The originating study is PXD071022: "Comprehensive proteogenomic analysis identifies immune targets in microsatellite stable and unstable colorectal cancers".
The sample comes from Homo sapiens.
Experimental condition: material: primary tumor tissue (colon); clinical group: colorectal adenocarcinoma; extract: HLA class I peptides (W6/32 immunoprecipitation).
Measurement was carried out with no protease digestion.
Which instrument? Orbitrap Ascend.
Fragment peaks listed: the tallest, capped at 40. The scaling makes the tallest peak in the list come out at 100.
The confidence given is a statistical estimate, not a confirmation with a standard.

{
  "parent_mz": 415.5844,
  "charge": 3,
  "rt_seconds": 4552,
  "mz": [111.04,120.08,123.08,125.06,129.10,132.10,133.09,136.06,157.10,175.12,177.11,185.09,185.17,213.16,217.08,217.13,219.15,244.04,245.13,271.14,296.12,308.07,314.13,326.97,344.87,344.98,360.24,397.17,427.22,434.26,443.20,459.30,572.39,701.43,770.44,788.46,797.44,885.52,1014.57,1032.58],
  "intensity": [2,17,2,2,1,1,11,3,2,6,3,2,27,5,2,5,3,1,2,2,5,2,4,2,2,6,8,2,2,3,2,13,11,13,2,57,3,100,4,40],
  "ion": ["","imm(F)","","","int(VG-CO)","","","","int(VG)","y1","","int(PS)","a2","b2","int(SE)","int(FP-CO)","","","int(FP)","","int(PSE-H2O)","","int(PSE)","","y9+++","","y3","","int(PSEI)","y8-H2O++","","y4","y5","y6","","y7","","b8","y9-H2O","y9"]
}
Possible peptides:
1) LVFPSEIVGKR - 0.99
Precursor error: +2.0 ppm